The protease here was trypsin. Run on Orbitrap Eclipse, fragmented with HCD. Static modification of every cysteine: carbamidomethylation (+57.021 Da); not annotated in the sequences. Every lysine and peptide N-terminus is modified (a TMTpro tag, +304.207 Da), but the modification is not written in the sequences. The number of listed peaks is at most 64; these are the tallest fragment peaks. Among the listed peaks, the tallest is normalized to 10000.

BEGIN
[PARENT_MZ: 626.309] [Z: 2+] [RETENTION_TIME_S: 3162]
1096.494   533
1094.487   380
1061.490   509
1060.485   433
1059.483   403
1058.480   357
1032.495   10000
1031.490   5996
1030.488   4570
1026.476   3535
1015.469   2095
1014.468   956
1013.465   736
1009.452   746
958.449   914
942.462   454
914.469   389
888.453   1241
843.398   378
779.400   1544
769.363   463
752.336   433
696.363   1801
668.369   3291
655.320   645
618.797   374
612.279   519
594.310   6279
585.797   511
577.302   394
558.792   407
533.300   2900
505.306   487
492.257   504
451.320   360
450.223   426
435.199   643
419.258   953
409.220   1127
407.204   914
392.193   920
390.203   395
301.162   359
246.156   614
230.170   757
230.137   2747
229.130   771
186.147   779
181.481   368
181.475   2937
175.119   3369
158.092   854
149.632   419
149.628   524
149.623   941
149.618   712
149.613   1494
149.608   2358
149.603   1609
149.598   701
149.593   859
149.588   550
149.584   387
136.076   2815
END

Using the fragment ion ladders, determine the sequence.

Precursor (2+) at m/z 626.309: neutral mass 1250.603 Da.

y series from the C-terminal end, starting value H2O + H+ (19.018):
y1 175.119: +156.101 = R
y2 246.156: +71.037 = A
y3 409.220: +163.064 = Y
MH+ - last y ion: 842.39 = a gap (residues unknown)

The b series goes from the N-terminus, and its starting value is a proton (1.007):
b1 419.258: +418.251 = N with the terminal +304.21
b2 533.300: +114.042 = N
b3 696.363: +163.063 = Y
b4 843.398: +147.035 = M(+15.99)
Spacing between the final b ion and MH+ minus water: 390.20 = a gap (residues unknown)

Spectrum assigned to NNYM[Oxidation]YAR (calc. 1250.604 Da).

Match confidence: 0.99
Peak assignments: 175.119 y1, 246.156 y2, 409.220 y3, 419.258 b1, 533.300 b2, 696.363 b3, 843.398 b4, 158.092 y1-NH3, 229.130 y2-NH3, 392.193 y3-NH3, 492.257 y4-CH4SO, 655.320 y5-CH4SO, 769.363 y6-CH4SO, 779.400 b4-CH4SO, 942.462 b5-CH4SO, 1059.483 b6-H2O, 505.306 a2, 668.369 a3, 594.310 precursor-CH4SO++, 136.076 imm(Y), 1060.485 b6-H2O isotope, 1061.490 b6-H2O 2nd isotope